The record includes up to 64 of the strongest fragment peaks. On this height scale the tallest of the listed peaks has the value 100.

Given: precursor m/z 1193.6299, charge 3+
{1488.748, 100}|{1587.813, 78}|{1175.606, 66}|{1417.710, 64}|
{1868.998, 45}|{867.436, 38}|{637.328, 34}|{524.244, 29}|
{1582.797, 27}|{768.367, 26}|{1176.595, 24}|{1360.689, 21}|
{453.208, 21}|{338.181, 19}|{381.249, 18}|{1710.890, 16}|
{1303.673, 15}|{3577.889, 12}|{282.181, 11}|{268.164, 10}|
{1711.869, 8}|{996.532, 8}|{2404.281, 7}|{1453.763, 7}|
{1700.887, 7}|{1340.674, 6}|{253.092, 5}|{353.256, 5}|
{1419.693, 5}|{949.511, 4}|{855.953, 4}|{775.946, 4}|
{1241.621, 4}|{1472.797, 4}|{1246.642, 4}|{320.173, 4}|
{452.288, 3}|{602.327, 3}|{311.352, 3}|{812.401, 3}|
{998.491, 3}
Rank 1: SLHDALMVMKDVLEKPAIVAGGGAPEAYIANELR - 0.99
Modified residues: none; Mass error: +1.2 ppm; Share of listed intensity explained: 90%; Cleavages seen: 22 of 33; Protein match: Archaeal thermosome (ths5, A0A060HJE7); Organism: Nitrososphaera viennensis; Residues the ladder does not order: S1-H3, K10-D11, P16-A17, P25-E26, A27-I29, A30-R34
Explained peaks: 602.327 y5, 949.511 y8, 1175.606 y10, 1246.642 y11, 1303.673 y12, 1360.689 y13, 1417.710 y14, 1488.748 y15, 1587.813 y16, 1700.887 y17, 1868.998 y19, 338.181 b3, 453.208 b4, 524.244 b5, 637.328 b6, 768.367 b7, 867.436 b8, 998.491 b9, 1241.621 b11, 1340.674 b12, 1453.763 b13, 1582.797 b14, 1710.890 b15, 855.953 b15^2+, 996.532 b18^2+, 2404.281 b24, 320.173 b3-H2O, 253.092 int(HD), 282.181 int(PAI), 381.249 int(PAIV), 452.288 int(PAIVA)

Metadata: The sample analysed here came from Nitrososphaera viennensis EN76. The sample: strain: EN76; material: cells; treatment: copper limitation (TETA chelator); time: 13 days; extract: TRIzol protein extract. Protease: trypsin. Instrument used: Q Exactive Plus. Fragments with a clear isotope pattern were recalculated as singly charged ions.